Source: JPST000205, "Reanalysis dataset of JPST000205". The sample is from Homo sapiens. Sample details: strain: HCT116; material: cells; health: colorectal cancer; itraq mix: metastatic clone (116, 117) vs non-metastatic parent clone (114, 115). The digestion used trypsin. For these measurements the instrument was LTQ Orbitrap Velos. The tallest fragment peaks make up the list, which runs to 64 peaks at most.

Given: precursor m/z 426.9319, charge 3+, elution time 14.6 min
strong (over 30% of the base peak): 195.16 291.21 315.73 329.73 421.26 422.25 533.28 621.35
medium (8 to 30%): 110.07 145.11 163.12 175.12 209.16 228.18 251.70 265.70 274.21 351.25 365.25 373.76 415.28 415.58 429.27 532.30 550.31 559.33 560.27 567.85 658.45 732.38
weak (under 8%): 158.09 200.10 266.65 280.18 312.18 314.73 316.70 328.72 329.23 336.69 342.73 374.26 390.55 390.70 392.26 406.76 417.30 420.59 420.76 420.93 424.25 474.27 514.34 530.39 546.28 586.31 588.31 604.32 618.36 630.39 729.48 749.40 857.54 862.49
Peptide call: (+144.10)-K(+144.10)LQAQMK(+144.10) (90%)
Molecular formula: C48[13C]9H103N14[15N]3O13S; Calculated monoisotopic mass: 1277.7855 Da; Error: -9.1 ppm; Bonds covered: 6 of 6; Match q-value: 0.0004; Measured neutral mass: 1277.774 Da; Order not fixed by the main ion series: none
Peak annotations:
ion	m/z
y1+	291.21
y2+	422.25
y3+	550.31
y4+	621.35
y5+	749.40
y6+	862.49
b1+	417.30
b1++	209.16
b2+	530.39
b2++	265.70
b3+	658.45
b3++	329.73
b4+	729.48
b4++	365.25
b5+	857.54
b5++	429.27
y3-H2O+	532.30
y3-NH3+	533.28
y4-NH3+	604.32
y5-NH3+	732.38
b5-NH3++	420.76
p-H2O+++	420.93
p-NH3+++	421.26
int. QA	200.10
intact tag	145.11